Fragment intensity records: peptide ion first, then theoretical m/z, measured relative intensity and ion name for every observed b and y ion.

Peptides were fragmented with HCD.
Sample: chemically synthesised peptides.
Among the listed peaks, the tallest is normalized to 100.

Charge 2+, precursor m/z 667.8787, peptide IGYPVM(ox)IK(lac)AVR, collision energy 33
171.113	9% (b2)
175.119	19% (y1)
274.187	5% (y2)
334.176	6% (b3)
345.224	12% (y3)
403.234	7% (y6(2+))
431.229	5% (b4)
452.768	4% (y7(2+))
501.294	100% (y8(2+))
545.341	19% (y4)
580.823	3% (b10(2+))
582.826	18% (y9(2+))
611.337	1% (y10(2+))
658.425	25% (y5)
805.460	48% (y6)
904.528	19% (y7)
1001.581	67% (y8)
1164.645	4% (y9)
1221.666	11% (y10)

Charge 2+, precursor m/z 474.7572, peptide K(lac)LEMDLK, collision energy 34
147.113	64% (y1)
260.197	100% (y2)
314.207	36% (b2)
375.224	22% (y3)
443.250	36% (b3)
506.264	27% (y4)
574.291	6% (b4)
635.307	64% (y5)
689.317	10% (b5)
748.391	51% (y6)

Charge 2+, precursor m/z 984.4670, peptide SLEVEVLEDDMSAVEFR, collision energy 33
175.119	52% (y1)
201.123	100% (b2)
322.187	30% (y2)
330.166	34% (b3)
558.277	19% (b5)
819.888	19% (y14(2+))
839.408	39% (y7)
1069.462	24% (y9)
1198.505	55% (y10)
1311.589	62% (y11)

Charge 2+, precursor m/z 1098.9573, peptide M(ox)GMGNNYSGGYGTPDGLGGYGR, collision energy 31
175.119	11% (y1)
205.064	11% (b2)
232.140	16% (y2)
336.105	22% (b3)
393.126	5% (b4)
395.204	4% (y3)
452.225	11% (y4)
507.169	8% (b5)
509.247	46% (y5)
621.212	9% (b6)
622.331	5% (y6)
635.297	1% (y13(2+))
663.807	1% (y14(2+))
679.352	49% (y7)
784.275	8% (b7)
794.379	1% (y8)
871.307	3% (b8)
891.432	100% (y9)
928.329	3% (b9)
931.409	2% (y19(2+))
985.350	3% (b10)
992.480	15% (y10)
996.929	1% (y20(2+))
1025.440	1% (y21(2+))
1049.501	33% (y11)
1148.414	3% (b11)
1212.564	9% (y12)
1269.586	16% (y13)
1306.483	5% (b13)
1326.607	31% (y14)
1403.536	1% (b14)
1413.639	45% (y15)
1518.562	1% (b15)
1576.703	16% (y16)
1690.746	4% (y17)
1804.789	3% (y18)
1861.810	4% (y19)
1992.850	1% (y20)

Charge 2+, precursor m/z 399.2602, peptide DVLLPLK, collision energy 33
147.113	26% (y1)
215.103	20% (b2)
260.197	18% (y2)
328.187	3% (b3)
341.747	1% (y6(2+))
357.250	100% (y3)
470.334	18% (y4)
583.418	14% (y5)

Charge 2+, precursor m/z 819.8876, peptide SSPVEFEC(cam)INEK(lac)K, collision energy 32
147.113	6% (y1)
175.071	10% (b2)
272.124	8% (b3)
347.229	19% (y2)
371.193	8% (b4)
476.271	5% (y3)
500.235	9% (b5)
590.314	11% (y4)
647.304	2% (b6)
703.398	5% (y5)
1139.540	100% (y8)
1163.504	1% (b10)
1268.583	1% (y9)

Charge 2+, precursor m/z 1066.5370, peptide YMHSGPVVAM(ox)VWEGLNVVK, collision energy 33
147.113	28% (y1)
246.181	40% (y2)
345.250	19% (y3)
432.170	100% (b3)
459.293	25% (y4)
519.202	31% (b4)
572.377	12% (y5)
576.224	19% (b5)
629.398	42% (y6)
758.441	17% (y7)
772.345	22% (b7)
871.413	21% (b8)
942.450	15% (b9)
944.520	18% (y8)
1089.486	10% (b10)
1188.554	22% (b11)
1261.661	10% (y11)
1360.729	9% (y12)
1613.872	8% (y15)

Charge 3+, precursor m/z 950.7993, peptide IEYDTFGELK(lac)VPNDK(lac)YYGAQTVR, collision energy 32
175.119	26% (y1)
243.134	34% (b2)
252.150	1% (y4(2+))
274.187	12% (y2)
375.235	17% (y3)
397.711	1% (y7(2+))
406.197	3% (b3)
503.294	11% (y4)
521.224	5% (b4)
574.331	10% (y5)
579.301	2% (y9(2+))
622.272	3% (b5)
631.352	64% (y6)
636.815	1% (y10(2+))
684.340	6% (b11(2+))
693.836	1% (y11(2+))
742.362	100% (y12(2+))
769.340	8% (b6)
791.897	13% (y13(2+))
794.416	85% (y7)
826.362	8% (b7)
891.955	2% (y14(2+))
948.497	1% (y15(2+))
955.404	22% (b8)
957.479	56% (y8)
1013.018	1% (y16(2+))
1041.529	2% (y17(2+))
1068.488	16% (b9)
1157.595	23% (y9)
1165.587	1% (y19(2+))
1174.552	1% (b19(2+))
1268.604	9% (b10)
1272.622	16% (y10)
1338.639	1% (b22(2+))
1367.673	3% (b11)
1386.665	12% (y11)
1483.718	59% (y12)
1582.786	7% (y13)
1782.902	1% (y14)

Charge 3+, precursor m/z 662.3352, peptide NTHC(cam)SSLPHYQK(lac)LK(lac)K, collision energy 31
147.113	80% (y1)
216.098	21% (b2)
347.229	43% (y2)
353.157	23% (b3)
460.313	19% (y3)
476.279	3% (y6(2+))
517.727	1% (b9(2+))
544.809	2% (y7(2+))
593.335	100% (y8(2+))
649.877	5% (y9(2+))
660.429	18% (y4)
693.393	12% (y10(2+))
736.909	17% (y11(2+))
788.488	28% (y5)
816.924	4% (y12(2+))
819.888	14% (b13(2+))
951.551	41% (y6)
1088.610	10% (y7)
1185.663	46% (y8)
1472.811	6% (y11)

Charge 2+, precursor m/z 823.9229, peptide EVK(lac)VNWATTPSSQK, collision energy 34
147.113	100% (y1)
229.118	53% (b2)
362.203	10% (y3)
429.234	17% (b3)
546.288	57% (y5)
748.384	17% (y7)
819.421	21% (y8)
1119.543	28% (y10)
1218.611	13% (y11)